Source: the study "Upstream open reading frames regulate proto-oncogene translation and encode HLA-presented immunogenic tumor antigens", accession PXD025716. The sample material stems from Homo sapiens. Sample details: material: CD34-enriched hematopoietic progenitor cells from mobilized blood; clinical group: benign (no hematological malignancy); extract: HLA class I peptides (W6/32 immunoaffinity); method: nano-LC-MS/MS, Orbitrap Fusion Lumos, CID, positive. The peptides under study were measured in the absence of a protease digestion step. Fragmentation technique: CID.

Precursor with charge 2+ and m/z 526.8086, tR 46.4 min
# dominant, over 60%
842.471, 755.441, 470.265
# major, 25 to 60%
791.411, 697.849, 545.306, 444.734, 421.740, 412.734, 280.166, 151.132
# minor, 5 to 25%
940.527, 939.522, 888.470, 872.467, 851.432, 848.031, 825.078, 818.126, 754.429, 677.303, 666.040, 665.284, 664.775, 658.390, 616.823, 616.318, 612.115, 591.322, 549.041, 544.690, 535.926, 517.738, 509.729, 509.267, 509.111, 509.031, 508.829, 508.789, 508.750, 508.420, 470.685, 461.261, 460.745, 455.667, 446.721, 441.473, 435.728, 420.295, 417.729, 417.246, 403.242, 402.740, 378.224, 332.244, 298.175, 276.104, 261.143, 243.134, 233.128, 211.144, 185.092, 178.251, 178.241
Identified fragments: 261.143 = y2; 417.246 = y3; 545.306 = y4; 658.390 = y5; 755.441 = y6; 378.224 = y6^2; 842.471 = y7; 421.740 = y7^2; 939.522 = y8; 470.265 = y8^2; 211.144 = b2; 298.175 = b3; 461.261 = b8^2; 243.134 = y2-H2O; 412.734 = y7-H2O^2; 280.166 = b3-H2O; 185.092 = int(PS); 940.527 = y8 M+1
Possible identities:
  LPSPLQREL 99%
Modified residues: none; Precursor mass error: +0.1 ppm; Explained intensity: 54%; Cleavages seen: 8 of 8; Protein match: cGMP-dependent protein kinase 2 (PRKG2, Q13237); Organism: Homo sapiens